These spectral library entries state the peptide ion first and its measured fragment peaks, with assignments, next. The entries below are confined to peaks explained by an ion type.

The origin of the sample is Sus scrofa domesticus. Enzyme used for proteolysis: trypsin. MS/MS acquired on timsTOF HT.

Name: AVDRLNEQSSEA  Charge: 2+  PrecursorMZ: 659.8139
	304.114: 9 <internal SSE>
	442.238: 8 <b4>
	463.733: 8 <b8^2+>
	521.229: 14 <y5>
	541.763: 18 <b10-H2O^2+>
	542.264: 39 <b10-NH3^2+>
	555.323: 11 <b5>
	606.280: 18 <b11-H2O^2+>
	606.788: 56 <b11-NH3^2+>
	615.292: 16 <b11^2+>
	650.264: 14 <y6>
	669.365: 32 <b6>
	798.411: 52 <b7>
	860.359: 6 <y8-NH3>
	898.474: 10 <a8>
	926.470: 100 <b8>
	995.486: 43 <b9-H2O>
	1013.499: 98 <b9>
	1083.521: 21 <b10-NH3>
	1100.527: 68 <b10>
	1148.512: 11 <y10>
Match confidence: 99%

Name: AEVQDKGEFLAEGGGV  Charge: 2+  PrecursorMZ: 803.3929
	289.148: 15 <y4>
	418.190: 41 <y5>
	471.218: 13 <y6-H2O>
	489.229: 68 <y6>
	543.242: 28 <b5>
	581.280: 17 <y12-NH3^2+>
	602.315: 27 <y7>
	794.384: 60 <p-H2O^2+>
	857.400: 100 <b8>
	878.426: 21 <y9>
	1004.467: 54 <b9>
	1117.555: 94 <b10>
	1178.572: 73 <y12>
	1188.586: 83 <b11>
	1289.613: 28 <y13-NH3>
	1306.625: 25 <y13>
	1317.634: 93 <b12>
Match confidence: 99%